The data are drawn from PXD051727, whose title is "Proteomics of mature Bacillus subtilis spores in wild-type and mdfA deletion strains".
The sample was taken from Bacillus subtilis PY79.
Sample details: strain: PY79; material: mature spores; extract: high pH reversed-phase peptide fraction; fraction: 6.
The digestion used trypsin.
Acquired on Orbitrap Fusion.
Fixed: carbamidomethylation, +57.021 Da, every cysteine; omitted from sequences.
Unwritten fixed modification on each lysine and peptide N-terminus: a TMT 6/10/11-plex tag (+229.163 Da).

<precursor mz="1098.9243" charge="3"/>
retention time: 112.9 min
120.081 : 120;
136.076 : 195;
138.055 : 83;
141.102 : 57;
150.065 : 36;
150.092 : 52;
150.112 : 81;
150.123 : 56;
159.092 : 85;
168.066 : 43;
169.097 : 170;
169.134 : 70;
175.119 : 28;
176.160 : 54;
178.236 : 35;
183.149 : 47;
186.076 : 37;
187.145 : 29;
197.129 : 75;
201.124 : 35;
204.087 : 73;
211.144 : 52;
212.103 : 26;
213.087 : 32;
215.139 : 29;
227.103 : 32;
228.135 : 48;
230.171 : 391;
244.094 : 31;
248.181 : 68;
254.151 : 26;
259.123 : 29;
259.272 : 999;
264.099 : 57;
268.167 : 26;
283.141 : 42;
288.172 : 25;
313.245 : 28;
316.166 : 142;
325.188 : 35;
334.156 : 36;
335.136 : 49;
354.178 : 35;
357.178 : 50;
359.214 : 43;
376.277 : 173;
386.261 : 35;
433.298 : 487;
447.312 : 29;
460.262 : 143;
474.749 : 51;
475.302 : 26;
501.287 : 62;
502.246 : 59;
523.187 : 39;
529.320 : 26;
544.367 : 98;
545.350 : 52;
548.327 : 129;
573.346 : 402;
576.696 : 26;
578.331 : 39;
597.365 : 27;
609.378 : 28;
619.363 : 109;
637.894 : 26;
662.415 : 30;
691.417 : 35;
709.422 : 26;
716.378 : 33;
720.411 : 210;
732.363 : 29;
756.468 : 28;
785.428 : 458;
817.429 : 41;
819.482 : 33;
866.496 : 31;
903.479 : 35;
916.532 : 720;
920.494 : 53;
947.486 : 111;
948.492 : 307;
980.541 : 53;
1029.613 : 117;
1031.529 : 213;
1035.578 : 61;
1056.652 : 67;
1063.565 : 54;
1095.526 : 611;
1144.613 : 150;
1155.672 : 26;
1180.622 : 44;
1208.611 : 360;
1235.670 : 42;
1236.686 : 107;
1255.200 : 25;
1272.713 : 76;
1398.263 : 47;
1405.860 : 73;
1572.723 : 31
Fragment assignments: 376.277 (y1 +K); 433.298 (y2 +G); 548.327 (y3 +N[+0.9840]); 619.363 (y4 +A); 720.411 (y5 +T); 819.482 (y6 +V); 916.532 (y7 +P); 1029.613 (y8 +L); 1272.713 (y10 +NE); 359.214 (b1 +E); 460.262 (b2 +T); 573.346 (b3 +L); 785.428 (b5 +PD); 948.492 (b6 +Y); 1095.526 (b7 +M[+15.9949]); 1208.611 (b8 +I); 1031.529 (b7-CH4SO); 1144.613 (b8-CH4SO); 545.350 (a3); 920.494 (a6); 1180.622 (a8); 141.102 (internal PA-CO); 169.097 (internal PA); 169.134 (internal PV-CO); 183.149 (internal LP-CO); 187.145 (internal TL-CO); 197.129 (internal PV); 201.124 (internal VT); 211.144 (internal LP); 213.087 (internal PD); 215.139 (internal TL); 228.135 (internal LN); 244.094 (internal NE); 316.166 (internal PAF); 334.156 (internal FW); 357.178 (internal LNE); 502.246 (internal PAFW); 523.187 (internal PDYM[+15.9949]); 120.081 (Imm-F); 136.076 (Imm-Y); 159.092 (Imm-W); 230.171 (cleaved tag)
Best match: ETLPDYM[+15.9949]IPAFWVTLNELPVTAN[+0.9840]GK (very high)
Formula: C147[13C]8H238N30[15N]2O44S; Calculated monoisotopic mass: 3293.7299 Da; Error: +6.4 ppm; Bonds covered: 16 of 24; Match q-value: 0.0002; Measured neutral mass: 3293.751 Da; Stretches of unproven order: P4-D5, P9-L15, N16-E17